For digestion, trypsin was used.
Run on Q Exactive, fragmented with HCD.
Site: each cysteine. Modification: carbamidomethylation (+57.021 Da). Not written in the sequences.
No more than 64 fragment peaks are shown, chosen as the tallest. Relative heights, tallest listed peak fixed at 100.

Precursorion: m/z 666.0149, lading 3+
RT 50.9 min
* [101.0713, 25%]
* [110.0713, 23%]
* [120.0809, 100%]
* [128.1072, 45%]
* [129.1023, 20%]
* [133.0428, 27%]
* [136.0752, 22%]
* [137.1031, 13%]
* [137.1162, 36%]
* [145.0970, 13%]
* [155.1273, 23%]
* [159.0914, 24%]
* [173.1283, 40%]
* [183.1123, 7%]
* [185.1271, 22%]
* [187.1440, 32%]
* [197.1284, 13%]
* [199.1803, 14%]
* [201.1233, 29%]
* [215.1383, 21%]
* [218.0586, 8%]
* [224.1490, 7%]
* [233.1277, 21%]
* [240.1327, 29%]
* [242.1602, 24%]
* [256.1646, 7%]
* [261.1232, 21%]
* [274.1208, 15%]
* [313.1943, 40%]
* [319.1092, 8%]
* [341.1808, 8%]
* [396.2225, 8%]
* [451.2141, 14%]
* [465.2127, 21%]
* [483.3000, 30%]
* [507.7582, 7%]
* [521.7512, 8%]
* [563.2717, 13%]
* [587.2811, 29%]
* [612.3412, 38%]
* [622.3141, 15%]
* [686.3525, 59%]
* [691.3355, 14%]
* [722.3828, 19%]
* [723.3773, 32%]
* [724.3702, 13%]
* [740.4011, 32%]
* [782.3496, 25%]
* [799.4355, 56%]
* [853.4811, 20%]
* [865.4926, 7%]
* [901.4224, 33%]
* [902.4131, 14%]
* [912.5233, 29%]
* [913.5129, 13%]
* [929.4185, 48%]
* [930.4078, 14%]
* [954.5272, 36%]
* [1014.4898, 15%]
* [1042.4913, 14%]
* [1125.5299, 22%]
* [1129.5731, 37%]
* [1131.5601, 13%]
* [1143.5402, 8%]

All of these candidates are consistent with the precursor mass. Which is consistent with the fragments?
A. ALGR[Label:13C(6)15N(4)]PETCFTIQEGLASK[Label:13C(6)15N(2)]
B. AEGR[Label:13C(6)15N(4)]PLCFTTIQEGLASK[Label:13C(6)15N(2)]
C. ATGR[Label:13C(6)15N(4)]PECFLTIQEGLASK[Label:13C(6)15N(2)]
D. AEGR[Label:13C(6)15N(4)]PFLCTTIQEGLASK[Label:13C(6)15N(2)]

C, sequence ATGR[Label:13C(6)15N(4)]PECFLTIQEGLASK[Label:13C(6)15N(2)].

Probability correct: 99%
Interpreted peaks: 120.0809 -> imm(F), 929.4185 -> b_8, 313.1943 -> y_3, 612.3412 -> y_6, 137.1162 -> y_1-H2O, 954.5272 -> y_9, 901.4224 -> a_8, 740.4011 -> y_7, 723.3773 -> y_7-NH3, 483.3000 -> y_5, 133.0428 -> imm(C(cam)), 782.3496 -> b_7, 101.0713 -> imm(Q), 242.1602 -> y_2, 155.1273 -> y_1, 1125.5299 -> b_10-H2O, 465.2127 -> b_8++, 853.4811 -> y_8, 722.3828 -> y_7-H2O, 622.3141 -> b_6, 1042.4913 -> b_9, 145.0970 -> a_2, 563.2717 -> b_10-H2O++, 1143.5402 -> b_10, 521.7512 -> b_9++, 396.2225 -> b_4, 224.1490 -> y_2-H2O